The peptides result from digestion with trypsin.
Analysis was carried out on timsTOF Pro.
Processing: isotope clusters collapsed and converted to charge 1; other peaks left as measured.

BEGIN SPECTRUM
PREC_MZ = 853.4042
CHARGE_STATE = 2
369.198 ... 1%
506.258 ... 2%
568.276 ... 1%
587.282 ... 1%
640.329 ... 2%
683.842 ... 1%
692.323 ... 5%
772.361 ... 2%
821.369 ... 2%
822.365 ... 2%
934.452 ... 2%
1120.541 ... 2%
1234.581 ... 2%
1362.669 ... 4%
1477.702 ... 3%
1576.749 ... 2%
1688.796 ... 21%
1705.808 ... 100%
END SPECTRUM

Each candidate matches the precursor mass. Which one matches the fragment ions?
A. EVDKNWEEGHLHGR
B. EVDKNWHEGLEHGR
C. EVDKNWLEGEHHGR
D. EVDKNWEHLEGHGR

Choose C, EVDKNWLEGEHHGR.

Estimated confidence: confident, 99%
What each peak is: 369.198 = y3 | 506.258 = y4 | 568.276 = b5-H2O | 692.323 = y6 | 772.361 = b6 | 821.369 = y7 | 934.452 = y8 | 1120.541 = y9 | 1234.581 = y10 | 1362.669 = y11 | 1477.702 = y12 | 1576.749 = y13 | 1705.808 = prec